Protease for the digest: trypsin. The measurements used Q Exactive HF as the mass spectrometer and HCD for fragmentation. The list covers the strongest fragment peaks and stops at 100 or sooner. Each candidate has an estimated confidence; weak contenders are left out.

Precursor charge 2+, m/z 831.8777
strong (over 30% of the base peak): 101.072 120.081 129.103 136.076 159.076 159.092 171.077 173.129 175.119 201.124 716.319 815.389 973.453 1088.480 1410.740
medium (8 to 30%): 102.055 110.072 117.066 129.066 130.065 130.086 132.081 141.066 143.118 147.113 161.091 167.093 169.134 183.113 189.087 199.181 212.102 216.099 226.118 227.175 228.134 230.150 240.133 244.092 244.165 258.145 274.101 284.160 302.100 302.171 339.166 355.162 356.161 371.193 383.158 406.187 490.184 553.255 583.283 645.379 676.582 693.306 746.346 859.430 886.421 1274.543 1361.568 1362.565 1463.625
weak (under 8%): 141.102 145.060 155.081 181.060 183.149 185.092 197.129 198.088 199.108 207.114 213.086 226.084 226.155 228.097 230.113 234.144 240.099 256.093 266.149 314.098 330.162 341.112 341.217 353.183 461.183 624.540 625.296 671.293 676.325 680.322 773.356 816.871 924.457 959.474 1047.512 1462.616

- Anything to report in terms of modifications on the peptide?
  Yes. The peptide carries the following: carbamidomethylation on E5 and carbamidomethylation on C12.

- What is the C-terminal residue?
  That is arginine (R).

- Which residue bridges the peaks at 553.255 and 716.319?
  The difference is 163.064, which corresponds to tyrosine (Y), residue mass 163.063.

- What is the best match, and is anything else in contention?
  SLTSE(+57.02)DSAVYFC(+57.02)AR
Conf.: fairly confident, 90%

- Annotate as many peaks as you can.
  173.129 a_2+, 201.124 b_2+, 716.319 y_5+, 1088.480 y_9+, 136.076 Y immonium, 175.119 y_1+, 120.081 F immonium, 973.453 y_8+, 815.389 y_6+, 553.255 y_4+, 1362.565 y_11+ isotope, 1274.543 y_10+, 886.421 y_7+, 302.171 b_3+, 1361.568 y_11+, 284.160 b_3-H2O+, 258.145 internal SAV, 406.187 y_3+, 274.101 internal DSA, 371.193 b_4-H2O+, 240.133 internal SAV-H2O, 183.113 b_2-H2O+, 1462.616 y_12+, 256.093 internal DSA-H2O

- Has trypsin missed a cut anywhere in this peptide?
  None present.

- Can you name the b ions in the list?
  b2 and b3.

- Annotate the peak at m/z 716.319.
  m/z 716.319 is assigned as y_5+, that is, the last 5 residues (YFCAR), charge 1+.